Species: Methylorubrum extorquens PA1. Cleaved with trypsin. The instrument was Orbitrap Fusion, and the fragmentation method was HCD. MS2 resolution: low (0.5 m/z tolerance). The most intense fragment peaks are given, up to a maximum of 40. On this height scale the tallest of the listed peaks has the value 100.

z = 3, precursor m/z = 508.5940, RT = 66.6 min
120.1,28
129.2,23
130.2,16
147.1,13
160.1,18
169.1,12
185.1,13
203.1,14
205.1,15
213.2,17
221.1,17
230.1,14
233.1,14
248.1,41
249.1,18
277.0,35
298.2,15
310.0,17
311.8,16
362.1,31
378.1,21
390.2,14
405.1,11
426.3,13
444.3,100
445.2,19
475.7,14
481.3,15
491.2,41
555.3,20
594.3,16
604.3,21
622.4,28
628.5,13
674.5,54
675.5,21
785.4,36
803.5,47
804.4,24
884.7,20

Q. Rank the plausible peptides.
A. MTFEIVETEPVTK, 0.99

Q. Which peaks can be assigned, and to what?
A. {"147.1": "y1", "248.1": "y2", "444.3": "y4", "674.5": "y6", "803.5": "y7", "233.1": "b2", "622.4": "b5", "129.2": "y1-H2O", "555.3": "y5-H2O", "362.1": "b3-H2O", "491.2": "b4-H2O", "604.3": "b5-H2O", "205.1": "a2", "481.3": "a4", "120.1": "immonium F", "445.2": "y4 isotope", "675.5": "y6 isotope", "804.4": "y7 isotope"}

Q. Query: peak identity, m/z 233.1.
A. The identity of the m/z 233.1 peak is b2: the first 2 residues (MT), charge 1+.

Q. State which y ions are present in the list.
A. y1, y2, y4, y6 and y7.